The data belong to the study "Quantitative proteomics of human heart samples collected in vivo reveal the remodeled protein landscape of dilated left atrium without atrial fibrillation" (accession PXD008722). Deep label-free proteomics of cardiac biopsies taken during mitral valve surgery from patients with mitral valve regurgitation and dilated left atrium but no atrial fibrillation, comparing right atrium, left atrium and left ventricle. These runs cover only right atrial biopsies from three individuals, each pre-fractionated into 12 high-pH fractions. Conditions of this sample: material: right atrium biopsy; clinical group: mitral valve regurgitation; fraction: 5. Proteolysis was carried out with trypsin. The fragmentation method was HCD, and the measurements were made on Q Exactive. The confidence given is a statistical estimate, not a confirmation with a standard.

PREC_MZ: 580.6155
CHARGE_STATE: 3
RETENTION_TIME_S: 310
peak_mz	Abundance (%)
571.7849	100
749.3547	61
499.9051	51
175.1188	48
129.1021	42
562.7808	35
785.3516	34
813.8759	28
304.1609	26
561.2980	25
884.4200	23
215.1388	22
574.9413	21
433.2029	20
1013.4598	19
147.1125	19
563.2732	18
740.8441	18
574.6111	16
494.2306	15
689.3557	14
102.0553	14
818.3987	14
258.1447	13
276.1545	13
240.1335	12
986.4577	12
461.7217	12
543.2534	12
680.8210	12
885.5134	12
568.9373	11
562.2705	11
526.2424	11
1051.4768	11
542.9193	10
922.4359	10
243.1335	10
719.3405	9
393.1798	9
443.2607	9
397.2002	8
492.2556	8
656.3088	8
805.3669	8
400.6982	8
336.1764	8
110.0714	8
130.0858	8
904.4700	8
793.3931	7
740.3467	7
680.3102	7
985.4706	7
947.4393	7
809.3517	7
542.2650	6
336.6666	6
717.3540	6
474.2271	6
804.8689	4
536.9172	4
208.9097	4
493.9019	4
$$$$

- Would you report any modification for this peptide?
  None.

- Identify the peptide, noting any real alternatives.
  LEHRQEEEQKEER - confident

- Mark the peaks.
  102.0553 (immonium E) | 110.0714 (immonium H) | 175.1188 (y(1)) | 215.1388 (a(2)) | 240.1335 (internal KE-18) | 243.1335 (b(2)) | 258.1447 (internal KE) | 304.1609 (y(2)) | 336.1764 (y(5)-18^2+) | 336.6666 (y(5)-17^2+) | 397.2002 (b(6)^2+) | 400.6982 (y(6)-18^2+) | 433.2029 (y(3)) | 461.7217 (b(7)^2+) | 474.2271 (y(7)^2+) | 499.9051 (y(11)^3+) | 526.2424 (b(8)^2+) | 542.9193 (y(12)^3+) | 543.2534 (internal RQEE) | 561.2980 (y(4)) | 574.6111 (prec-18^3+) | 574.9413 (prec-17^3+) | 680.8210 (y(10)^2+) | 689.3557 (y(5)) | 740.3467 (y(11)-18^2+) | 740.8441 (y(11)-17^2+) | 749.3547 (y(11)^2+) | 793.3931 (b(6)) | 804.8689 (y(12)-18^2+) | 805.3669 (y(12)-17^2+) | 813.8759 (y(12)^2+) | 818.3987 (y(6)) | 922.4359 (b(7)) | 947.4393 (y(7)) | 1051.4768 (b(8))